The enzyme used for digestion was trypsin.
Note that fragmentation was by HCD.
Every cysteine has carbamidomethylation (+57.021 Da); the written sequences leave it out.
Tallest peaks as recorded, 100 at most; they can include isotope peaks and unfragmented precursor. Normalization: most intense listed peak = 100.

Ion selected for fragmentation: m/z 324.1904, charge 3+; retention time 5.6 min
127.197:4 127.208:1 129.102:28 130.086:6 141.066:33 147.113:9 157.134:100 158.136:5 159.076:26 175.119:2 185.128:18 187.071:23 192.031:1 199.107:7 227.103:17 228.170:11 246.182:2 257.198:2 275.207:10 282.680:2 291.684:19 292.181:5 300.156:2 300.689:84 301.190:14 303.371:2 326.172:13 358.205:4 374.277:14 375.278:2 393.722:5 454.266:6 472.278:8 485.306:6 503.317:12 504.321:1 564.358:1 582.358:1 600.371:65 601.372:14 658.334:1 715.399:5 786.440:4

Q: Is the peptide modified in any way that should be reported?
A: The answer is no.

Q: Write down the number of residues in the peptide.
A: It has 9 residues.

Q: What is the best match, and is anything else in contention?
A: AIADPEVKK
Assignment confidence: very high, 99%

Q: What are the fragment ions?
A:
| m/z | ion |
|---|---|
| 147.113 | y1 |
| 275.207 | y2 |
| 374.277 | y3 |
| 503.317 | y4 |
| 600.371 | y5 |
| 300.689 | y5++ |
| 715.399 | y6 |
| 358.205 | y6++ |
| 786.440 | y7 |
| 393.722 | y7++ |
| 185.128 | b2 |
| 129.102 | y1-H2O |
| 130.086 | y1-NH3 |
| 257.198 | y2-H2O |
| 485.306 | y4-H2O |
| 582.358 | y5-H2O |
| 291.684 | y5-H2O++ |
| 157.134 | a2 |
| 228.170 | a3 |
| 159.076 | internal AD-CO |
| 187.071 | internal AD |
| 199.107 | internal PE-CO |
| 227.103 | internal PE |
| 300.156 | internal IAD |
| 326.172 | internal PEV |
| 454.266 | internal PEVK |
| 158.136 | a2 isotope |
| 301.190 | y5++ isotope |
| 375.278 | y3 isotope |
| 504.321 | y4 isotope |
| 601.372 | y5 isotope |

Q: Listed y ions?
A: y1, y2, y3, y4, y5, y6 and y7.

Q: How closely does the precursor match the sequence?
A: We calculate m/z 324.1904, so the error is -0.1 ppm.

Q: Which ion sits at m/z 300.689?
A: Peak at m/z 300.689, assigned y5++: the last 5 residues (PEVKK), charge 2+.

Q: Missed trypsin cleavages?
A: 1 missed: after K8.